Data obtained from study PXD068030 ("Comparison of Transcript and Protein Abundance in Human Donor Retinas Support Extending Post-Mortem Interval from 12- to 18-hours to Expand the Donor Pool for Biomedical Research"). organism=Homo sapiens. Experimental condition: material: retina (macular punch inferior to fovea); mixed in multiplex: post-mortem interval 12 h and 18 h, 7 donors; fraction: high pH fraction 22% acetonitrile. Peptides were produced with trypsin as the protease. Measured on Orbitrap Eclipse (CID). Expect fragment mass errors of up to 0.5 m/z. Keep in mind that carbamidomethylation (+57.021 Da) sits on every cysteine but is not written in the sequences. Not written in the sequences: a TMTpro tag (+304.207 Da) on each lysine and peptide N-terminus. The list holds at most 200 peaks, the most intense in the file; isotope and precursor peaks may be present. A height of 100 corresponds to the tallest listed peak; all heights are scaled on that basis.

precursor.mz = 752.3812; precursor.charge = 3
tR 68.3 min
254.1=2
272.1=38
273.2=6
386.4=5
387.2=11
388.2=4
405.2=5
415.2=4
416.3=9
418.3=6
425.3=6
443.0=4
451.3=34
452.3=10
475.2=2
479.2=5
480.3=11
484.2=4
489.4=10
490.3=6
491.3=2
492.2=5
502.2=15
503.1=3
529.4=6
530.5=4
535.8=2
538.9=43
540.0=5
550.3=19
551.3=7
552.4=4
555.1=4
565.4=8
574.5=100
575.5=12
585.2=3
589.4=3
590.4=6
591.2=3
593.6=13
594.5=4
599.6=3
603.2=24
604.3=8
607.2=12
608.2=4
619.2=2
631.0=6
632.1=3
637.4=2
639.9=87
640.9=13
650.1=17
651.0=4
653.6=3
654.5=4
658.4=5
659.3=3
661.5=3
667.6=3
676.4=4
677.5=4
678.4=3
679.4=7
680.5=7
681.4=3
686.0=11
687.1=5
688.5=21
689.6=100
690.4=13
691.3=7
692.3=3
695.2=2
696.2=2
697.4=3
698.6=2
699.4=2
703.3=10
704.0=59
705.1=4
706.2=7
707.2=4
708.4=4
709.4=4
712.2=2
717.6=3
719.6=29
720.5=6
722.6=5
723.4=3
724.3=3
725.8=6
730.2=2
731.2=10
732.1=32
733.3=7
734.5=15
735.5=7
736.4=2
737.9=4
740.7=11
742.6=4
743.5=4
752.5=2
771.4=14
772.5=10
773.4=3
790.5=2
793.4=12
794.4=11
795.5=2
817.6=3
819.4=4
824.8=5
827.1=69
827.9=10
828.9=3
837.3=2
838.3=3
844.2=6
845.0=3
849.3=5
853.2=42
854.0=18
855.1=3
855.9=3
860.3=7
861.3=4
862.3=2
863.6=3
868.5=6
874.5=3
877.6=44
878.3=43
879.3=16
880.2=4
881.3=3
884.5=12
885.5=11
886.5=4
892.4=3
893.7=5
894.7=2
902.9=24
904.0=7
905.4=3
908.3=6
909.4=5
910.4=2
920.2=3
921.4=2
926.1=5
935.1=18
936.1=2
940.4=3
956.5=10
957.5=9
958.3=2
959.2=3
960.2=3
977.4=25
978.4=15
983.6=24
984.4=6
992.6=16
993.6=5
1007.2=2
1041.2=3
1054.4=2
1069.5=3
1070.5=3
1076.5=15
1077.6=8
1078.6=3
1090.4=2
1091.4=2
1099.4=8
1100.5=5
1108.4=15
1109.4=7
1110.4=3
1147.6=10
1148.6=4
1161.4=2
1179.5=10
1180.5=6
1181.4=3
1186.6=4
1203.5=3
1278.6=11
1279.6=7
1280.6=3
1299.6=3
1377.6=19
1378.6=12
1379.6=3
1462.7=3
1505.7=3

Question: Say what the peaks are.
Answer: 272.1 (y2), 387.2 (y3), 502.2 (y4), 603.2 (y5), 878.3 (y7), 977.4 (y8), 1108.4 (y9), 1179.5 (y10), 704.0 (y12²⁺), 418.3 (b1), 475.2 (b2), 849.3 (b6), 1076.5 (b8), 538.9 (b8²⁺), 1147.6 (b9), 574.5 (b9²⁺), 1377.6 (b11), 689.6 (b11²⁺), 1505.7 (b12), 827.1 (b13²⁺), 877.6 (b14²⁺), 935.1 (b15²⁺), 992.6 (b16²⁺), 983.6 (b16-H2O²⁺), 489.4 (y8²⁺ or b7²⁺), 639.9 (y11²⁺ or b10²⁺), 1278.6 (y11 or b10), 503.1 (y4 iso1), 604.3 (y5 iso1), 879.3 (y7 iso1), 978.4 (y8 iso1), 1077.6 (b8 iso1), 1109.4 (y9 iso1), 1148.6 (b9 iso1), 1180.5 (y10 iso1), 1378.6 (b11 iso1)

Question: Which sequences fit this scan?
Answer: IGTDGTQVAMVQFTDDPR (prob. 99%)

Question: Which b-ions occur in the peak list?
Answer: b1, b2, b6, b8, b9, b11, b12, b13, b14, b15 and b16.